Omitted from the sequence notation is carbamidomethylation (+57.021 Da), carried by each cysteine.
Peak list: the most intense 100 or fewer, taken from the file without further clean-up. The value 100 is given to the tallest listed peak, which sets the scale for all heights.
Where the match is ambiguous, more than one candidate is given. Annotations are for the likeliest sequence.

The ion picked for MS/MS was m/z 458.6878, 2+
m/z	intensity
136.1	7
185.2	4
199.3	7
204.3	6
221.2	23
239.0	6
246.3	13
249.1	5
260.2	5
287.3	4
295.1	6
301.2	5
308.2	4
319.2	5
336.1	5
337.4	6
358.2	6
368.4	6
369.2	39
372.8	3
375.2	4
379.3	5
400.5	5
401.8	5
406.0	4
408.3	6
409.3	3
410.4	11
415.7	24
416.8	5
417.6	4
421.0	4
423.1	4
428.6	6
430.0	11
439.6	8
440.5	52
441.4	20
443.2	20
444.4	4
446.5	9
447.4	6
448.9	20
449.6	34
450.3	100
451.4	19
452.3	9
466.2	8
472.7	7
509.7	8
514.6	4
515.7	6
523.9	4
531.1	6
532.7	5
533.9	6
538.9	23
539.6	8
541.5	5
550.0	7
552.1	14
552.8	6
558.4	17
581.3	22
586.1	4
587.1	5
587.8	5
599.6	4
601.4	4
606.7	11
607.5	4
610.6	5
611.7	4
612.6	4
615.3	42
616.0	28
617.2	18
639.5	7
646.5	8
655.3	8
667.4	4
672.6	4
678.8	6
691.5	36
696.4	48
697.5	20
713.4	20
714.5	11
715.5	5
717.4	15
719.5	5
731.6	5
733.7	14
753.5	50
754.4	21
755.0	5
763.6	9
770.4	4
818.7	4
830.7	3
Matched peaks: 204.3 = y2; 221.2 = b2; 308.2 = a3; 449.6 = parent-H2O^2+; 581.3 = y5; 696.4 = y6; 697.5 = y6 M+1; 713.4 = b6; 714.5 = b6 M+1; 753.5 = y7; 754.4 = y7 M+1; 770.4 = b7
Top candidate: YGDDFDGK
How sure: 99%
Mods: none; Molecular formula: C40H53N9O16; Matched intensity: 22%; Cleavages seen: 5 of 7; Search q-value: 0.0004; Order not fixed by the main ion series: D4-D6

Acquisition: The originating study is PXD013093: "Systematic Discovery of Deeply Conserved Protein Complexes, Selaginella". Sample: Selaginella moellendorffii. Sample details: run type: fraction series; material: green tissue; extract: native protein extract, size exclusion chromatography; fraction: SEC fraction 33. enzyme=trypsin. Instrument of acquisition: Orbitrap Fusion Lumos. Fragment tolerance: 0.5 m/z.